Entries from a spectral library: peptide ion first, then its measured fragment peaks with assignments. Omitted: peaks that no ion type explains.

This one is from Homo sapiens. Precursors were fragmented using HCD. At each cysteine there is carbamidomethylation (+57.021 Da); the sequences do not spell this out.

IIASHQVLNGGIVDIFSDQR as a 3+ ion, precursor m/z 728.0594
pic 101.072 / 13 (immonium Q)
pic 110.072 / 67 (immonium H)
pic 120.082 / 83 (immonium F)
pic 143.119 / 18 (internal GI-CO)
pic 157.135 / 14 (internal IA-CO)
pic 159.077 / 10 (internal AS)
pic 171.113 / 12 (internal GI)
pic 175.121 / 31 (y1)
pic 185.129 / 10 (internal IA)
pic 185.166 / 14 (internal VL-CO)
pic 187.108 / 8 (internal VD-CO)
pic 199.181 / 39 (a2)
pic 200.141 / 8 (internal QV-CO)
pic 201.124 / 21 (internal DI-CO)
pic 213.160 / 12 (internal VL)
pic 215.104 / 12 (internal VD)
pic 227.177 / 23 (b2)
pic 228.135 / 17 (internal QV)
pic 229.094 / 11 (internal NGG)
pic 229.119 / 9 (internal DI)
pic 233.166 / 8 (internal IF-CO)
pic 261.159 / 8 (internal IF)
pic 272.162 / 18 (internal IAS)
pic 286.150 / 10 (y2-NH3)
pic 298.214 / 8 (b3)
pic 303.179 / 80 (y2)
pic 328.188 / 8 (internal IVD)
pic 342.180 / 8 (internal LNGG)
pic 350.136 / 8 (internal FSD)
pic 418.206 / 9 (y3)
pic 505.237 / 42 (y4)
pic 536.800 / 11 (b11-H2O++)
pic 545.808 / 15 (b11++)
pic 650.365 / 16 (b6)
pic 652.305 / 87 (y5)
pic 749.436 / 34 (b7)
pic 765.395 / 43 (y6)
pic 862.530 / 17 (b8)
pic 880.417 / 100 (y7)
pic 961.482 / 17 (y8-H2O)
pic 976.549 / 10 (b9)
pic 978.504 / 10 (y18++)
pic 979.488 / 73 (y8)
pic 1074.551 / 16 (y9-H2O)
pic 1090.605 / 71 (b11)
pic 1203.682 / 24 (b12)
pic 1206.611 / 8 (y11)
Confidence in the match: very high

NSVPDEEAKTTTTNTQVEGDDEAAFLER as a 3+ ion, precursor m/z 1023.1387
pic 101.071 / 8 (immonium Q)
pic 120.081 / 10 (immonium F)
pic 174.087 / 35 (a2)
pic 175.119 / 48 (y1)
pic 184.071 / 36 (b2-H2O)
pic 185.056 / 10 (b2-NH3)
pic 185.092 / 8 (internal PD-CO)
pic 202.082 / 89 (b2)
pic 203.103 / 6 (internal TT)
pic 212.103 / 28 (internal TQ-H2O)
pic 213.087 / 40 (internal PD)
pic 230.114 / 11 (internal TQ)
pic 245.076 / 8 (internal DE)
pic 283.139 / 88 (b3-H2O)
pic 284.120 / 36 (b3-NH3)
pic 287.136 / 7 (y2-NH3)
pic 301.150 / 100 (b3)
pic 304.161 / 21 (y2)
pic 342.130 / 28 (internal PDE)
pic 417.244 / 22 (y3)
pic 471.171 / 20 (internal PDEE)
pic 542.209 / 23 (internal PDEEA)
pic 564.313 / 28 (y4)
pic 635.348 / 23 (y5)
pic 670.301 / 12 (internal PDEEAK)
pic 706.387 / 41 (y6)
pic 835.426 / 36 (y7)
pic 950.456 / 45 (y8)
pic 973.466 / 11 (b18++)
pic 1065.479 / 9 (y9)
pic 1122.498 / 75 (y10)
pic 1234.538 / 11 (y11-NH3)
pic 1251.553 / 60 (y11)
pic 1350.610 / 30 (y12)
pic 1384.133 / 9 (y25++)
Confidence in the match: very high

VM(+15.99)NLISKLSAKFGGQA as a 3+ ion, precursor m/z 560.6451
pic 101.071 / 10 (immonium Q)
pic 120.081 / 52 (immonium F)
pic 183.112 / 35 (b2-CH4SO)
pic 200.139 / 59 (internal AK)
pic 201.088 / 21 (y2-NH3)
pic 201.123 / 13 (internal IS)
pic 216.134 / 55 (internal SK)
pic 228.134 / 56 (internal NL)
pic 247.110 / 74 (b2)
pic 262.086 / 45 (internal M(+15.99)N)
pic 297.154 / 11 (b3-CH4SO)
pic 329.217 / 11 (internal ISK)
pic 341.217 / 20 (internal NLI)
pic 361.152 / 56 (b3)
pic 375.169 / 50 (internal M(+15.99)NL)
pic 446.243 / 26 (a4)
pic 474.237 / 42 (b4)
pic 479.220 / 13 (y5)
pic 495.277 / 12 (y10-NH3++)
pic 547.300 / 14 (y11++)
pic 603.849 / 27 (y12++)
pic 607.318 / 25 (y6)
pic 660.389 / 14 (y13++)
pic 678.350 / 34 (y7)
pic 708.902 / 16 (y14-NH3++)
pic 717.409 / 33 (y14++)
pic 748.356 / 24 (y8-NH3)
pic 758.921 / 16 (y15-CH4SO++)
pic 765.387 / 100 (y8)
pic 782.417 / 16 (y15-NH3++)
pic 790.927 / 41 (y15++)
pic 878.474 / 61 (y9)
pic 989.550 / 10 (y10-NH3)
pic 1006.552 / 22 (y10)
pic 1093.601 / 58 (y11)
pic 1206.675 / 21 (y12)
Confidence in the match: very high